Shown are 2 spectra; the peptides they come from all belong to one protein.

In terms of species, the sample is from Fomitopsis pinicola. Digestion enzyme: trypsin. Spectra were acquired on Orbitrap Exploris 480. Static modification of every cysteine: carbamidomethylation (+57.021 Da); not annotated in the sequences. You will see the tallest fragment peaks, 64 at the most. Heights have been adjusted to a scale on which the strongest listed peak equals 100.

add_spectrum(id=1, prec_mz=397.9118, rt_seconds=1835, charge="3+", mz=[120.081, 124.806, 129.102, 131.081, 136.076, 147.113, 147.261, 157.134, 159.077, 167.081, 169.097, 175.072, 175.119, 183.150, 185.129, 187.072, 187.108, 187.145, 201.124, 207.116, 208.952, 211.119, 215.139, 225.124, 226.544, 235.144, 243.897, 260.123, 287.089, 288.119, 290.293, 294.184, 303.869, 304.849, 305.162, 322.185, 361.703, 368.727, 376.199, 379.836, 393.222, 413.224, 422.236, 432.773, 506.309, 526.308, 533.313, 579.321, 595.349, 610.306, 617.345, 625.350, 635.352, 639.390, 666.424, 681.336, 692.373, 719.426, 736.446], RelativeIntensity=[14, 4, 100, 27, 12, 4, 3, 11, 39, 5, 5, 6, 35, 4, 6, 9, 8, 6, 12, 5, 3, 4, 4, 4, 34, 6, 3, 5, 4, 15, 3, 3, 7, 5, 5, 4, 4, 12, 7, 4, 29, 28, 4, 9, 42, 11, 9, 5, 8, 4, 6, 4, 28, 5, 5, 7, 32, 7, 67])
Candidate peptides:
* VDLKPLITHR (prob. 99%)
Peaks accounted for: 175.119 y1+ | 187.108 a2+ | 207.116 y3++ | 368.727 y6++ | 413.224 y3+ | 432.773 y7++ | 526.308 y4+ | 639.390 y5+ | 666.424 b6+ | 719.426 y6-NH3+ | 736.446 y6+
Likely interfering peptide: TGELAFR, charge 2, m/z 397.21; its peaks: 159.077 b2+ | 288.119 b3+ | 322.185 y2+ | 393.222 y3+ | 506.309 y4+ | 635.352 y5+ | 692.373 y6+

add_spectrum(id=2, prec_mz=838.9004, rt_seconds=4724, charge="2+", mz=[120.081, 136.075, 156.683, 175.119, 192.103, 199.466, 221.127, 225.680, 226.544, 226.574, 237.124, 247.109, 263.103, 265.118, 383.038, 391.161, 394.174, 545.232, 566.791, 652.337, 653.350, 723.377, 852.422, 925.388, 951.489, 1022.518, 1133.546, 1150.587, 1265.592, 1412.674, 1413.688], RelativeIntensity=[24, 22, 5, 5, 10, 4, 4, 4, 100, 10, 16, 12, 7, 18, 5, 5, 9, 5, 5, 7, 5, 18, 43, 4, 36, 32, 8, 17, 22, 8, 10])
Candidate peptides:
* YTFDQAVEAFQTTR (prob. 99%)
Peaks accounted for: 120.081 Imm-F | 136.075 Imm-Y | 175.119 y1+ | 237.124 a2+ | 247.109 b2-H2O+ | 263.103 internal FD | 265.118 b2+ | 391.161 internal FDQ | 394.174 b3-H2O+ | 566.791 y10-H2O++ | 652.337 y5+ | 723.377 y6+ | 852.422 y7+ | 951.489 y8+ | 1022.518 y9+ | 1133.546 y10-NH3+ | 1150.587 y10+ | 1265.592 y11+ | 1412.674 y12+ | 1413.688 y12+ isotope

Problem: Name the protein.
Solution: Enoyl reductase (ER) domain-containing protein (FOMPIDRAFT_1022297, S8FR83, Fomitopsis schrenkii).

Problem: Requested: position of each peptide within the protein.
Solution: VDLKPLITHR (327-336), YTFDQAVEAFQTTR (337-350).

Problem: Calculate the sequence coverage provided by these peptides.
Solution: The peptides include 24 of the 375 residues of the protein (6%).